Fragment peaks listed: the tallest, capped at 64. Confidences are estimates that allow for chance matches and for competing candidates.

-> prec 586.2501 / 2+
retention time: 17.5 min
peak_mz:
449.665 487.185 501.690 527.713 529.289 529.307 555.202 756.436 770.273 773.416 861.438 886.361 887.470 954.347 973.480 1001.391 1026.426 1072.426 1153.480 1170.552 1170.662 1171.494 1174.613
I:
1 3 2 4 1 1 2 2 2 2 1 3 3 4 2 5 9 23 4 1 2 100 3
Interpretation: VADSMIDQGVV with a calcium ion in place of two protons (+37.947 Da); the site is not settled [good]
Fragment assignments:
- precursor, 1171.494
- y10, 1072.426
- y9, 1001.391
- y8, 886.361
- b7, 770.273
- y5, 555.202

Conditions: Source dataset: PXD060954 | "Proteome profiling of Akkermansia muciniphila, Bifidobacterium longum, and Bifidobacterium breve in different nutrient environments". Origin (species): Akkermansia muciniphila ATCC BAA-835. Sample details: strain: ATCC BAA-835; treatment: monoculture; medium: BHI base medium; material: cell pellet; time: 24 h. Protease used: trypsin. Mass spectrometer used: timsTOF Pro.